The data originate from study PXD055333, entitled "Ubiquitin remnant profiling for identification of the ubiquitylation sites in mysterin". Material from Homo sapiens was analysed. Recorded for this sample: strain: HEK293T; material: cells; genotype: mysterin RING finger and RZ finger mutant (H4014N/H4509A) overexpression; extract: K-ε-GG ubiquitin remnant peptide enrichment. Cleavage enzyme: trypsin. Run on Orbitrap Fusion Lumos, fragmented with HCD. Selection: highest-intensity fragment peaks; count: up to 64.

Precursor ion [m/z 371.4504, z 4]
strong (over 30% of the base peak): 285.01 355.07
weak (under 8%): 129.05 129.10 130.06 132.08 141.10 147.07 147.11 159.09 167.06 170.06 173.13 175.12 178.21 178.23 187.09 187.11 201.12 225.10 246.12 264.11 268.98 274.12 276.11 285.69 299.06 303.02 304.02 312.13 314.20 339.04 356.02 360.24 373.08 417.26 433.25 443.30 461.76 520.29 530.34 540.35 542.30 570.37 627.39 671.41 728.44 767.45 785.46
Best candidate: LSWSSHGTPLK[GG]R (probable, 90%)
Modifications: a diglycine remnant of ubiquitin on K11 | Molecular formula: C65H103N21O19 | Matched intensity: 12% | Bond coverage: 8 of 11 | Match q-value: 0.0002 | Precursor neutral mass: 1481.772 Da | Residues the ladder does not order: L1-S2, W3-S5
Fragment assignments: 175.12 y1, 417.26 y2, 530.34 y3, 627.39 y4, 314.20 y4^2+, 728.44 y5, 785.46 y6, 461.76 y7^2+, 201.12 b2, 767.45 y6-H2O, 173.13 a2, 159.09 imm(W)